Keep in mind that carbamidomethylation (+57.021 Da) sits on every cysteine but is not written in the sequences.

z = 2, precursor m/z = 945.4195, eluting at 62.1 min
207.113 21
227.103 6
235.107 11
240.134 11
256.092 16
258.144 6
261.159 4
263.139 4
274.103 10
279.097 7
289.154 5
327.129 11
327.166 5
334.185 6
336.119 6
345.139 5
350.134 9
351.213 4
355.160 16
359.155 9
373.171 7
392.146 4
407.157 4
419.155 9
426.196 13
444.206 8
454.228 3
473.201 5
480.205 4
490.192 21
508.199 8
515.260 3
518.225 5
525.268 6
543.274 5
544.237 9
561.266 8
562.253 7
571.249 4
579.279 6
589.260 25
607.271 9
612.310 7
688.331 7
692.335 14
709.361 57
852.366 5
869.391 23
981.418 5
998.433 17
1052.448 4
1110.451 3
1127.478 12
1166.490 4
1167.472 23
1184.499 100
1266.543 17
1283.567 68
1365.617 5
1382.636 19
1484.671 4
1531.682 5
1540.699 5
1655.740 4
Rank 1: AYDGTVVGEECPPRPEN (very high, 99%)
Error: -0.9 ppm
Intensity explained: 80%
Backbone bonds with an ion: 13 of 16
Source protein: Signal transduction (SPO1356a, V5UZD3)
Species: Ruegeria pomeroyi
Assignments:
* 359.16 = y3
* 515.26 = y4
* 612.31 = y5
* 709.36 = y6
* 869.39 = y7
* 998.43 = y8
* 1127.48 = y9
* 1184.50 = y10
* 1283.57 = y11
* 1382.64 = y12
* 1540.70 = y14
* 1655.74 = y15
* 235.11 = b2
* 350.13 = b3
* 407.16 = b4
* 508.20 = b5
* 607.27 = b6
* 1531.68 = b14
* 692.34 = y6-NH3
* 852.37 = y7-NH3
* 1110.45 = y9-NH3
* 1166.49 = y10-H2O
* 1167.47 = y10-NH3
* 1266.54 = y11-NH3
* 1365.62 = y12-NH3
* 490.19 = b5-H2O
* 589.26 = b6-H2O
* 688.33 = b7-H2O
* 207.11 = a2
* 480.21 = a5
* 579.28 = a6
* 227.10 = internal PE
* 240.13 = internal GTV-H2O
* 256.09 = internal DGT-H2O
* 258.14 = internal GTV
* 274.10 = internal DGT
* 279.10 = internal YD
* 336.12 = internal YDG
* 351.21 = internal PPR
* 373.17 = internal DGTV

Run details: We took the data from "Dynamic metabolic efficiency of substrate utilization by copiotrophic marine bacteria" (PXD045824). Organisms in this study: Alteromonas macleodii and Ruegeria pomeroyi DSS-3. The sample: strain: DSS-3; material: cells; medium: acetate. Protease: trypsin. Analysis was carried out on Orbitrap Fusion.